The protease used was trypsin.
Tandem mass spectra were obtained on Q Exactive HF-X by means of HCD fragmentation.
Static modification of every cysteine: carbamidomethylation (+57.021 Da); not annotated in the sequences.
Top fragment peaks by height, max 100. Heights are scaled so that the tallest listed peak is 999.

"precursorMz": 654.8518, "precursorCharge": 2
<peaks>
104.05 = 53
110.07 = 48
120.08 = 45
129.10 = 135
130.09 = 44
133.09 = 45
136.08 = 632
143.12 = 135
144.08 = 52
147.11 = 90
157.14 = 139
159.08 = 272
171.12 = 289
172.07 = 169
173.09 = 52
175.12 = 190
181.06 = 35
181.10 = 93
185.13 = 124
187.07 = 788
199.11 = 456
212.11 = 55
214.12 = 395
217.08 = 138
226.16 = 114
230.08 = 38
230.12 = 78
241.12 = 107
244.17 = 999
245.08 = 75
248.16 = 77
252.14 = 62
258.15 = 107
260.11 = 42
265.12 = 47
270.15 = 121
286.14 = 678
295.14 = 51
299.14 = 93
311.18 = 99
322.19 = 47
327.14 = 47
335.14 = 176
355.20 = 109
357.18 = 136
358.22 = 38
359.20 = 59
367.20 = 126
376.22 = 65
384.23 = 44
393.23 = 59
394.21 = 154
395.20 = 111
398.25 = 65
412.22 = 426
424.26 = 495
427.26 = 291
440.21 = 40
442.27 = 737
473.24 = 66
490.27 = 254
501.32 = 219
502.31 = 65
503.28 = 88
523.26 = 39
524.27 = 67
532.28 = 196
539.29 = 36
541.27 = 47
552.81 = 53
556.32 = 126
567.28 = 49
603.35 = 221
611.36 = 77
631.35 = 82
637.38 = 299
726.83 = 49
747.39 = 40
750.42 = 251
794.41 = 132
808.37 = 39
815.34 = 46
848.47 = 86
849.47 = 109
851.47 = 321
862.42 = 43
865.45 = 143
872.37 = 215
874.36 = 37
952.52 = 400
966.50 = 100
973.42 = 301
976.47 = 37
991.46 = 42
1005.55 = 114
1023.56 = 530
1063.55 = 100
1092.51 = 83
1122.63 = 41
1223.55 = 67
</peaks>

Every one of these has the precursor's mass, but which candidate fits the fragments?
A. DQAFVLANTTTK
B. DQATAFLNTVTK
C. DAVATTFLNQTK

Final answer: C, DAVATTFLNQTK. Matches (b and y ions) = 2 for A, 2 for B and 13 for C.

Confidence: very strong, 99%
Fragment ions: immonium F 120.08, y(1)-H2O 129.10, y(1)-NH3 130.09, y(1) 147.11, a(2) 159.08, b(2) 187.07, y(2) 248.16, a(3) 258.15, b(3) 286.14, b(4) 357.18, y(3)-NH3 359.20, y(6)-NH3(2+) 367.20, y(3) 376.22, y(4)-NH3 473.24, y(4) 490.27, y(9)-H2O(2+) 503.28, b(6)-H2O 541.27, y(10)-H2O(2+) 552.81, y(5) 603.35, y(6) 750.42, y(7) 851.47, y(8) 952.52, y(9)-H2O 1005.55, y(9) 1023.56, y(10) 1122.63
Probably co-isolated: IAYYTQMTEDMDPTKR (3+), giving y(1) 175.12, b(2) 185.13, y(4) 501.32, y(6) 747.39, y(7) 862.42, y(8) 991.46, y(9) 1092.51, y(10) 1223.55